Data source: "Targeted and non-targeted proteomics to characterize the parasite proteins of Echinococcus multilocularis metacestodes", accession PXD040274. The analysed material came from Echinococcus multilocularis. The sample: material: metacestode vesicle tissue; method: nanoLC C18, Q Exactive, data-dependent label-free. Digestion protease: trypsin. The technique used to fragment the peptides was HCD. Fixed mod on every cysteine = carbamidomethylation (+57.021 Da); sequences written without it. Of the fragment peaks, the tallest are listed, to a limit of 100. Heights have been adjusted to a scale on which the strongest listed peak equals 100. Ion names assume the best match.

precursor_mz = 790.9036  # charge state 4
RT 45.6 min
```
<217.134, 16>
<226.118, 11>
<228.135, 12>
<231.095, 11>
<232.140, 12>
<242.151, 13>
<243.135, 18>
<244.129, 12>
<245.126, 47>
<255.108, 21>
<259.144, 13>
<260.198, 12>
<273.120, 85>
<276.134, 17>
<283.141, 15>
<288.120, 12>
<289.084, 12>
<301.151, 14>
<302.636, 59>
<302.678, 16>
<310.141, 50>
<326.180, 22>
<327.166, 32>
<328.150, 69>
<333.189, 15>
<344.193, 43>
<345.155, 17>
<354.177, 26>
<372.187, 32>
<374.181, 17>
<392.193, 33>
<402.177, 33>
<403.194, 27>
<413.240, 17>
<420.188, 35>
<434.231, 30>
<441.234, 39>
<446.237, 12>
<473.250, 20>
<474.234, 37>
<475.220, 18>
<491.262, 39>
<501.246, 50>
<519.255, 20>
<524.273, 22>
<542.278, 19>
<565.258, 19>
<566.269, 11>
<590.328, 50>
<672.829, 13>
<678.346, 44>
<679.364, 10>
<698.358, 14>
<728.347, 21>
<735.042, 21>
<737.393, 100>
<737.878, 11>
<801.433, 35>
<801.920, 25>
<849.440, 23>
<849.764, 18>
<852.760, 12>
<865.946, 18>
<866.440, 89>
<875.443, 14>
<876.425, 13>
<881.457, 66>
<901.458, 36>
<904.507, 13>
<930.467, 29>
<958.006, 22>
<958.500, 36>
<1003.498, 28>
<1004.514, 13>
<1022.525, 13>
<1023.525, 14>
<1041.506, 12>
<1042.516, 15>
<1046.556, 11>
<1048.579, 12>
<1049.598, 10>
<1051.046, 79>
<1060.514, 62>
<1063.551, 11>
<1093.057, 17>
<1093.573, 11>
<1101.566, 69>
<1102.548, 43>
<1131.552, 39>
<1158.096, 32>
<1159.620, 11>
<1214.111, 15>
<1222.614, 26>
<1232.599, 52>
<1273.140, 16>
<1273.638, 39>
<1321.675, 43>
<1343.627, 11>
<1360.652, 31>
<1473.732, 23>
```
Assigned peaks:
b3-H2O: 226.12
internal-TE: 231.10
y2: 232.14
internal-LQ: 242.15
internal-EL: 243.14
b3: 244.13
internal-GSGA: 273.12
internal-GAF: 276.13
b4-H2O: 283.14
internal-TGE: 288.12
b4: 301.15
internal-PTE-H2O: 310.14
internal-PTE: 328.15
y3: 333.19
a5: 344.19
y10+++: 354.18
b5: 372.19
y4: 434.23
internal-PTEL: 441.23
internal-FPTE: 475.22
a6: 491.26
b6-H2O: 501.25
b6: 519.26
internal-PTELT: 542.28
y6: 590.33
y7: 737.39
y15++: 801.43
y16++: 865.95
y8: 866.44
y25+++: 881.46
y17++: 901.46
y26+++: 930.47
y18++: 958.01
y18++ isotope: 958.50
y9: 1003.50
y19++: 1022.53
b11-H2O: 1042.52
b21++: 1051.05
b11: 1060.51
y21-NH3++: 1093.06
y21++: 1101.57
y11: 1131.55
y22++: 1158.10
y23-NH3++: 1214.11
y23++: 1222.61
y12: 1232.60
y24++: 1273.14
y24++ isotope: 1273.64
y25++: 1321.68
y13-NH3: 1343.63
y13: 1360.65
y14: 1473.73
Sequence: VGSGAFPTELTGELAEKLQTAGHEFGVTTGR
How sure: confident
Calculated mass: 3159.5837 Da; Bonds covered: 26 of 30; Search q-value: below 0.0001; Protein's organism: Echinococcus multilocularis; Measured neutral mass: 3159.585 Da; Residues whose order the peaks leave open: V1-S3, G26-V27, G30-R31